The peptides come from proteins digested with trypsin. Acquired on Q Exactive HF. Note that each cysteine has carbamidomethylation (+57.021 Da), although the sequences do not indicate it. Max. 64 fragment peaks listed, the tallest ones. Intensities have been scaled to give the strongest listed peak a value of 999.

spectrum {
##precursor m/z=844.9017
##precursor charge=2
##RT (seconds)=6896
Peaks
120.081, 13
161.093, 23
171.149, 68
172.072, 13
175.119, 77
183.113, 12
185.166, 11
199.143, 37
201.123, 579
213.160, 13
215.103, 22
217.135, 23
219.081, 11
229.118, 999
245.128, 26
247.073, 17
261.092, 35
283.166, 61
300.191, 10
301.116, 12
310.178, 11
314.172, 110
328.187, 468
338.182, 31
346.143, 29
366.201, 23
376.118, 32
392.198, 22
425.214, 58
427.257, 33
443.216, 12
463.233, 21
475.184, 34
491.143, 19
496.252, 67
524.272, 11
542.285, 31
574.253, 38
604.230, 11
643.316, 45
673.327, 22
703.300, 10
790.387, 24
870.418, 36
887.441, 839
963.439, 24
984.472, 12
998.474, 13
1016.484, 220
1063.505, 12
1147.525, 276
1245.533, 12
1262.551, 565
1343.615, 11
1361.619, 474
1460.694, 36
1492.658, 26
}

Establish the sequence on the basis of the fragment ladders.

The precursor's neutral mass is 1687.789 Da, given m/z 844.9017 and charge 2+.

We read the y series from the C-terminus, starting from water plus a proton (19.018):
y1 175.119: +156.101 = R
y2 338.182: +163.063 = Y
y3 425.214: +87.032 = S
y4 496.252: +71.038 = A
y5 643.316: +147.064 = F
y6 790.387: +147.071 = F
y7 887.441: +97.054 = P
y8 1016.484: +129.043 = E
y9 1147.525: +131.041 = M
y10 1262.551: +115.026 = D
y11 1361.619: +99.068 = V
y12 1460.694: +99.075 = V
Interval from the last y ion to the full peptide (MH+): 228.10 = a gap that could be D + L/I, or E + V, or M + P, or N + N

The b series is read from the N-terminus and starts from a proton (1.007):
b2 229.118: +228.111 = a gap that could be D + L/I, or E + V, or M + P
b3 328.187: +99.069 = V
b4 427.257: +99.070 = V
b5 542.285: +115.028 = D
b6 673.327: +131.042 = M

Sequence with mass gaps: [228.111]VVDMEPFFASYR.

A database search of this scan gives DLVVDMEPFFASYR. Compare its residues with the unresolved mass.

- DL: calculated 228.111, observed 228.111
The peptide's calculated mass is 1687.792 Da.

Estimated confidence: near certain
Peak assignments: immonium F (120.081) | int VV-CO (171.149) | y1 (175.119) | int LV-CO (185.166) | int VV (199.143) | a2 (201.123) | int LV (213.160) | int VD (215.103) | int PF-CO (217.135) | int DM-CO (219.081) | b2 (229.118) | int PF (245.128) | int DM (247.073) | int ME (261.092) | a3 (300.191) | b3-H2O (310.178) | int VVD (314.172) | b3 (328.187) | y2 (338.182) | int VDM (346.143) | int DME (376.118) | int PFF (392.198) | y3 (425.214) | b4 (427.257) | int PFFA (463.233) | int VDME (475.184) | y4 (496.252) | b5-H2O (524.272) | b5 (542.285) | y5 (643.316) | b6 (673.327) | y6 (790.387) | y7-NH3 (870.418) | y7 (887.441) | y8-H2O (998.474) | y8 (1016.484) | y9 (1147.525) | y10-NH3 (1245.533) | y10 (1262.551) | y11-H2O (1343.615) | y11 (1361.619) | y12 (1460.694)